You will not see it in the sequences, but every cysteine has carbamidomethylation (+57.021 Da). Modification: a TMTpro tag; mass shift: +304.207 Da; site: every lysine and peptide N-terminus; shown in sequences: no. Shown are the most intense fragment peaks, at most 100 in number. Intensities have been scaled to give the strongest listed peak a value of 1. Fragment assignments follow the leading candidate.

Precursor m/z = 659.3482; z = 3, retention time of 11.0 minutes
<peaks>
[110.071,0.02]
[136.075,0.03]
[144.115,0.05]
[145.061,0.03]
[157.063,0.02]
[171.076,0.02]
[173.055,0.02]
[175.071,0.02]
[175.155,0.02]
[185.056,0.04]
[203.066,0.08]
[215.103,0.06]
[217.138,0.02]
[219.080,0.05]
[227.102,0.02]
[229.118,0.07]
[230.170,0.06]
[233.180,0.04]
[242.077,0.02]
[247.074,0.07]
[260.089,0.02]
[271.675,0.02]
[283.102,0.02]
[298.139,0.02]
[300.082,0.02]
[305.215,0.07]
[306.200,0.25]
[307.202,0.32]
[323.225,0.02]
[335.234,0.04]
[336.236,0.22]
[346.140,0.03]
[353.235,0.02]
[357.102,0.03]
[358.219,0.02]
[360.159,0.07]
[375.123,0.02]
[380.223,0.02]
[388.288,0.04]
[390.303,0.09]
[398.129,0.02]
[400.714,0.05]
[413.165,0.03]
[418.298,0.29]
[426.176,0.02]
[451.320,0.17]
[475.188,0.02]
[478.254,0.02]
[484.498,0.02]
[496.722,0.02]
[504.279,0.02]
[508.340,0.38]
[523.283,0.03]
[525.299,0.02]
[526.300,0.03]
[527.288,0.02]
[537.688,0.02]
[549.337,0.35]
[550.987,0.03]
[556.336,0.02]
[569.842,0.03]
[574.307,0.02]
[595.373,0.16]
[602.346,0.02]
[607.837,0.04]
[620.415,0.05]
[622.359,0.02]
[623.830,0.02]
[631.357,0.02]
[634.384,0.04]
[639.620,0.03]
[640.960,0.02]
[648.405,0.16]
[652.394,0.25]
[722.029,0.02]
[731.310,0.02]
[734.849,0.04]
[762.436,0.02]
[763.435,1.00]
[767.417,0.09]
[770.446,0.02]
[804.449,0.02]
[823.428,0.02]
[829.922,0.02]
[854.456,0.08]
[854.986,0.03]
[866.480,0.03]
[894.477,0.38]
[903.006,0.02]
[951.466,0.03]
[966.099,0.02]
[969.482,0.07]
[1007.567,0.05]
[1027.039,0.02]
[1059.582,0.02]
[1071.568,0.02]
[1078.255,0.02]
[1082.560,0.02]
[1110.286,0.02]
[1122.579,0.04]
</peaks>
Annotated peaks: y1 451.320; y2 508.340; y3 595.373; y4 652.394; y5 767.417; y6 854.456; y7 969.482; y8 1082.560; b1 418.298; b2 549.337; b3 648.405; b4 763.435; b5 894.477; b6 1007.567; b7 1122.579; y4-H2O 634.384; y7-H2O 951.466; a1 390.303; a3 620.415; a5 866.480; int(GS) 145.061; int(DG) 173.055; int(DS-CO) 175.071; int(DS-H2O) 185.056; int(DS) 203.066; int(VD) 215.103; int(DM-CO) 219.080; int(LD) 229.118; int(SDG-H2O) 242.077; int(DM) 247.074; int(SDG) 260.089; int(MVD) 346.140; int(DML) 360.159; int(DMLD) 475.188; whole tag 305.215
Peptide candidates:
- IMVDMLDSDGSGK 99%
Modified residues: only the fixed ones
Elemental formula: C71[13C]14H144N16[15N]4O28S2
Precursor mass error: -1.2 ppm
Matched intensity: 66%
Bond coverage: 12 of 12
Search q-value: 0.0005
Protein: Calpain-2 catalytic subunit (CAPN2, P17655)
Position in protein: 579-591
Observed mass: 1975.023 Da

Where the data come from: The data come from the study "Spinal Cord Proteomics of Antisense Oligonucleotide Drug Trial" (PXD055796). Derived from Homo sapiens. Cleaved with trypsin. Peptides were fragmented with HCD and the spectra were recorded on Orbitrap Astral.